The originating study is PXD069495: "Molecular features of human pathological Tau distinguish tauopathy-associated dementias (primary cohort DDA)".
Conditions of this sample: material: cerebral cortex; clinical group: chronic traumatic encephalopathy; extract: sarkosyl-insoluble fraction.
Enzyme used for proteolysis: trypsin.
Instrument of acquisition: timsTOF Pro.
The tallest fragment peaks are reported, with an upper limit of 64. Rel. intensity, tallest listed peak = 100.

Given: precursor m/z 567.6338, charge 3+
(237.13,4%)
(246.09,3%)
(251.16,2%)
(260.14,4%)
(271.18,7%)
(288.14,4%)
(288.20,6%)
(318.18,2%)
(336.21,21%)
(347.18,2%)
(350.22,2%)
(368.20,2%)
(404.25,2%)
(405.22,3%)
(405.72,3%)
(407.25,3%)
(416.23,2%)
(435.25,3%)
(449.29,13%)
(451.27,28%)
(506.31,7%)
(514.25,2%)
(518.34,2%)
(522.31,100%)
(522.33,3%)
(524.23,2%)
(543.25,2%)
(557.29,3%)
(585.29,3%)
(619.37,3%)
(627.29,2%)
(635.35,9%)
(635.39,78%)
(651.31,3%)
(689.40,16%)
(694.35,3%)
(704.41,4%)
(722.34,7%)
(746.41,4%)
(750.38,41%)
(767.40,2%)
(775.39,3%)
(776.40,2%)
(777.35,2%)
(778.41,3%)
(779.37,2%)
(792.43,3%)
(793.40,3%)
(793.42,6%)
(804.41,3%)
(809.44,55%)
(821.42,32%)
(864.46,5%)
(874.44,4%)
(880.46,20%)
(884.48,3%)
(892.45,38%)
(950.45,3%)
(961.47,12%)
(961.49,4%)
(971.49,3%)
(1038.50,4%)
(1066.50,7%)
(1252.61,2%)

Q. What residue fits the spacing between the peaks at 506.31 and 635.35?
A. A residue mass of 129.04, that of glutamate (E), matches the observed gap of 129.04.

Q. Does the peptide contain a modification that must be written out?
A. Yes, it bears propionamide on C10.

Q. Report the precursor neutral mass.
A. 1699.880 Da, calculated as (m/z − 1.00728) × 3.

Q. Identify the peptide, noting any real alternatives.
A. VHVIGEDAAC[+71.0371]IAYIR, probability 99%

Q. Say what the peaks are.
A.
mz,ion
522.31,y(4)
635.39,y(5)
809.44,y(6)
750.38,b(7)
892.45,b(9)
821.42,b(8)
451.27,y(3)
336.21,b(3)
880.46,y(7)
449.29,b(4)
635.35,b(6)
271.18,y(2)-NH3
506.31,b(5)
1066.50,b(10)
288.20,y(2)
793.42,a(8)
864.46,a(9)
288.14,internal-C[+71.0371]I
1038.50,a(10)
237.13,b(2)
874.44,b(9)-H2O
260.14,internal-C[+71.0371]I-CO
405.22,y(6)²⁺
246.09,internal-AC[+71.0371]
318.18,b(6)²⁺
1252.61,y(11)
350.22,internal-HVI

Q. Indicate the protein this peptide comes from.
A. Calcium/calmodulin-dependent protein kinase type II subunit beta (CAMK2B, Q13554), residues 607 to 621 (not unique: other genes encoding it, 1).

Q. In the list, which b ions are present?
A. b2, b3, b4, b5, b6, b7, b8, b9 and b10.